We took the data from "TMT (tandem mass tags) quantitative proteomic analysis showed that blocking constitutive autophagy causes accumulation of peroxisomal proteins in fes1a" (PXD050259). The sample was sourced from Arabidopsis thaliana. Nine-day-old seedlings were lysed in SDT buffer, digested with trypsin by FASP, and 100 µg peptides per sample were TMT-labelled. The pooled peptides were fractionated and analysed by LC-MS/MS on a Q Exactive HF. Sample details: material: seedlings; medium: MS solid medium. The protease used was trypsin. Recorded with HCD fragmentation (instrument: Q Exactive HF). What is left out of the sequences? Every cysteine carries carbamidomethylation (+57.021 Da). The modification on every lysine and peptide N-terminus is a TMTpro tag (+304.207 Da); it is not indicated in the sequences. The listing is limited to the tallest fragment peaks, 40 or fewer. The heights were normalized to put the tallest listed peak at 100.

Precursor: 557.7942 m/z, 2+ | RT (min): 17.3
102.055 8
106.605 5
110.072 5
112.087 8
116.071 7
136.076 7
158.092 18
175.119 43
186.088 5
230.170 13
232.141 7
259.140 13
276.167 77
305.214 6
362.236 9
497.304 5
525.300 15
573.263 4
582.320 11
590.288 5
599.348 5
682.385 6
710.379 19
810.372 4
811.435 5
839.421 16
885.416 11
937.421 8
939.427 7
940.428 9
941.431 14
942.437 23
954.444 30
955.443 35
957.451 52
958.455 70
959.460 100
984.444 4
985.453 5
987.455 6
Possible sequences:
1) GYGQETR [confident]
Monoisotopic mass: 1113.5739 Da; Error: -0.1 ppm; Explained intensity: 39%; Bonds covered: 6 of 6; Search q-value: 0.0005
Fragment matches: y2 at 276.167 | y1 at 175.119 | b4 at 710.379 | y1-NH3 at 158.092 | b5 at 839.421 | b2 at 525.300 | y2-NH3 at 259.140 | b3 at 582.320 | b1 at 362.236 | R-NH3 immonium at 112.087 | E immonium at 102.055 | Y immonium at 136.076 | a4 at 682.385 | cleaved tag at 305.214 | a2 at 497.304 | y5 at 590.288 | y5-NH3 at 573.263